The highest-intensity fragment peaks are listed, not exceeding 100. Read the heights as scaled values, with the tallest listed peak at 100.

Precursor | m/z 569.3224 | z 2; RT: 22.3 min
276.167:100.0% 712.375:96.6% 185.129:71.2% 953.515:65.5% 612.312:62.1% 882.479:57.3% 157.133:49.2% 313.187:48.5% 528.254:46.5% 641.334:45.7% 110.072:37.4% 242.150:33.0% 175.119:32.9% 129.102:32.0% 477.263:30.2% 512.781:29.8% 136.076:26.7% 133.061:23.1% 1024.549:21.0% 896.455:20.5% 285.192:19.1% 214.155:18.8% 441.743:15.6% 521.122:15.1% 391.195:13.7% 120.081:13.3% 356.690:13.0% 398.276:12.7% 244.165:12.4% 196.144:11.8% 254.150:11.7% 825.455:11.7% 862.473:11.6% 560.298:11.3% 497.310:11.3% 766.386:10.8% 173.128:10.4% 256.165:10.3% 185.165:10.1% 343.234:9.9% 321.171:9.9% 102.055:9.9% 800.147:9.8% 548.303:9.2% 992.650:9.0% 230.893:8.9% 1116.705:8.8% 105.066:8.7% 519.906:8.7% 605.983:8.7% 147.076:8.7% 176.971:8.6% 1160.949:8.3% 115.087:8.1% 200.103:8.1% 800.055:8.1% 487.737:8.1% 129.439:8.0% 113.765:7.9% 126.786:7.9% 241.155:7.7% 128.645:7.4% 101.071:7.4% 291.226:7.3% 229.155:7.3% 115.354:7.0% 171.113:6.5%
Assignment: IAAGIALHDTR
P(correct): 99%
PTMs: none; Formula: C49H84N16O15; Calculated monoisotopic mass: 1136.6302 Da; Error: +0.0 ppm; Explained intensity: 64%; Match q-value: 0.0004; Order not shown by the fragments: none
Peak identities: 175.119 [y1+ +R]; 276.167 [y2+ +T]; 391.195 [y3+ +D]; 528.254 [y4+ +H]; 641.334 [y5+ +L]; 321.171 [y5++]; 712.375 [y6+ +A]; 356.690 [y6++]; 825.455 [y7+ +I]; 882.479 [y8+ +G]; 441.743 [y8++]; 953.515 [y9+ +A]; 477.263 [y9++]; 1024.549 [y10+ +A]; 512.781 [y10++]; 185.129 [b2+ +IA]; 256.165 [b3+ +A]; 313.187 [b4+ +G]; 497.310 [b6+ +IA]; 862.473 [b9+ +LHD]; 157.133 [a2+]; 285.192 [a4+]; 171.113 [int(GI)]; 200.103 [int(AAG)]; 242.150 [int(AGI)]; 110.072 [imm H]

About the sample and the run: The study's record names Homo sapiens and Mycobacterium tuberculosis H37Rv. Experimental condition: material: exhaled breath condensate; extract: total protein, trypsin digest. Proteins were digested with trypsin. Instrument of acquisition: Q Exactive HF-X.